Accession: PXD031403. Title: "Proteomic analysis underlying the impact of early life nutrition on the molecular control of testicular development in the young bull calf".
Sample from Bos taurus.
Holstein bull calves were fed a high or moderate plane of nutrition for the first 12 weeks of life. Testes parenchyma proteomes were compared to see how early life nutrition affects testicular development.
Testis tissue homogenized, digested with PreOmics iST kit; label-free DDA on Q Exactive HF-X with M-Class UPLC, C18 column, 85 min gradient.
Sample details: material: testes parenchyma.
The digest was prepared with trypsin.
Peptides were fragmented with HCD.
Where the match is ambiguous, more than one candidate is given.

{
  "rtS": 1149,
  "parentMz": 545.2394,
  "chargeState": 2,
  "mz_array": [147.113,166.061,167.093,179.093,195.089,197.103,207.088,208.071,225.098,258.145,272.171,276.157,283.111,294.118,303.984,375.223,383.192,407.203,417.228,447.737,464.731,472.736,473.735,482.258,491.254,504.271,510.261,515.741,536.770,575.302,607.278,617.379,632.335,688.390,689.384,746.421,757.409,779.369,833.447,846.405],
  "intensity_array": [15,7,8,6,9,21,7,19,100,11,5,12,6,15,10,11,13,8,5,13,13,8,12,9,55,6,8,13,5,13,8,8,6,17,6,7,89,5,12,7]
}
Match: M(+15.99)YM(+15.99)QVETR
Confidence: probable
PTMs: oxidation on M1 and oxidation on M3; Chemical formula: C44H72N12O16S2; Mass error: +1.1 ppm; Bond coverage: 3 of 7; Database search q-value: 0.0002; Species: Bos taurus; Residues whose order the peaks leave open: M1-Y2, V5-R8
Fragment matches: 504.271 is y4, 632.335 is y5, 779.369 is y6, 283.111 is a2